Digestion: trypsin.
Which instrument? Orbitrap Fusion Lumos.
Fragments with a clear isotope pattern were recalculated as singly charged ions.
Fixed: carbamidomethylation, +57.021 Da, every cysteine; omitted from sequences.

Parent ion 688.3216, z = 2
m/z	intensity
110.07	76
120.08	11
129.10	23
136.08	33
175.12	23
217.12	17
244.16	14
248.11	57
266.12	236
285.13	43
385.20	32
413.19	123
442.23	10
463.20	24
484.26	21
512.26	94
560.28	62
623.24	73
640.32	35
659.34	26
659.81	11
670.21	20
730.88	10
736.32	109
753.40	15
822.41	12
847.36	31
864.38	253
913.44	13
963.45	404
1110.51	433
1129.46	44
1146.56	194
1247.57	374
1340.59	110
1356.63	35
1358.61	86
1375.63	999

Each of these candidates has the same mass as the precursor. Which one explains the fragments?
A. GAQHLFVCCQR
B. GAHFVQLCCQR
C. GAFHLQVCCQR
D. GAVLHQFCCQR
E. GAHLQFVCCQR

The answer is B, GAHFVQLCCQR. Totals of matched b and y ions: 7 for A, 15 for B, 9 for C, 7 for D and 9 for E.

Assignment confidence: confident, 99%
Fragment matches: 110.07 -> H immonium; 120.08 -> F immonium; 175.12 -> y1; 248.11 -> b3-H2O; 266.12 -> b3; 285.13 -> internal HF; 385.20 -> a4; 413.19 -> b4; 463.20 -> y3; 484.26 -> a5; 512.26 -> b5; 623.24 -> y4; 640.32 -> b6; 659.81 -> y10++; 736.32 -> y5; 753.40 -> b7; 847.36 -> y6-NH3; 864.38 -> y6; 913.44 -> b8; 963.45 -> y7; 1110.51 -> y8; 1247.57 -> y9; 1375.63 -> p